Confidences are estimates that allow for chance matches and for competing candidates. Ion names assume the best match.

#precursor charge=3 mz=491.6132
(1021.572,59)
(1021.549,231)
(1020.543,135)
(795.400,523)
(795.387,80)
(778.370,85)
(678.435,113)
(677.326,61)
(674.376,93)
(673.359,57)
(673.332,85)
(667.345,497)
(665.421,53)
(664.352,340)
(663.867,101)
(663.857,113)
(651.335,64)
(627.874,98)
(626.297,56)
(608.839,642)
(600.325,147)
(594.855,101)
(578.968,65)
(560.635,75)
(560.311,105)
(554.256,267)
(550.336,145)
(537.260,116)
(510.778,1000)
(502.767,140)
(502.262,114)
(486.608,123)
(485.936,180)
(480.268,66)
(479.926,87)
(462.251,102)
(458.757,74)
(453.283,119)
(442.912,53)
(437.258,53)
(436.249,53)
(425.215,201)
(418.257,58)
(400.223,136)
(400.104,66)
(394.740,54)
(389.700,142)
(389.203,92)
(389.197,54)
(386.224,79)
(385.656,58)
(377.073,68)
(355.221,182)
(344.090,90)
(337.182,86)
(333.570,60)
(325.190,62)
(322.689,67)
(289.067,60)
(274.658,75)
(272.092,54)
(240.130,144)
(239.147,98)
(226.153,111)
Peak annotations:
425.215  y3
554.256  y4
667.345  y5
795.400  y6
462.251  y7++
1020.543  y8
510.778  y8++
560.311  y9++
608.839  y10++
453.283  b4
550.336  b5
678.435  b6
778.370  y6-NH3
389.197  y6-H2O++
502.262  y8-NH3++
600.325  y10-NH3++
663.857  y11-H2O++
664.352  y11-NH3++
239.147  b2-H2O
394.740  b7-H2O++
485.936  p-NH3+++
226.153  int(PK)
325.190  int(QPV)
502.767  y8-NH3++ M+1
Top hit: KQPVPKQIERYS (prob. 99%)
Modified residues: none; Theoretical neutral mass: 1471.8147 Da; Precursor mass error: +2.1 ppm; Intensity explained: 61%; Backbone bonds with an ion: 8 of 11; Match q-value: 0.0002; Source protein: [Pyruvate dehydrogenase (acetyl-transferring)] kinase isozyme 3, mitochondrial (Pdk3, Q922H2); Position in protein: 9-20; Taxon: Mus musculus; Measured neutral mass: 1471.818 Da; Order not shown by the fragments: K1-Q2, R10-S12

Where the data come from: Biological source: Mus musculus. Sample details: material: kidney; extract: endogenous peptide extract. Peptides analyzed as is, no protease digest. Instrument: timsTOF HT.